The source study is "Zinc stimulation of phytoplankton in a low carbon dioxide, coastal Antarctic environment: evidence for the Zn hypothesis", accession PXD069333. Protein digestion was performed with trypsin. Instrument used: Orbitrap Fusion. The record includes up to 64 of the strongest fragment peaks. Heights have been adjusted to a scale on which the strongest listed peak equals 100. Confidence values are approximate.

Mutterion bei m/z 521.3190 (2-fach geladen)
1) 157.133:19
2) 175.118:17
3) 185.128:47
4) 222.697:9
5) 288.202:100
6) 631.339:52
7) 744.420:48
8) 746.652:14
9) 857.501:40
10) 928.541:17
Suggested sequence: IALLDIDLR (99%)
Chemical formula: C47H84N12O14
Calculated mass: 1040.6230 Da
Precursor error: +0.4 ppm
Matched intensity: 94%
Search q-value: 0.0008
Measured neutral mass: 1040.623 Da
Order taken from the database: D5-D7
Annotated peaks: a2 at 157.13, y1 at 175.12, b2 at 185.13, y2 at 288.20, y5 at 631.34, y6 at 744.42, y7 at 857.50, y8 at 928.54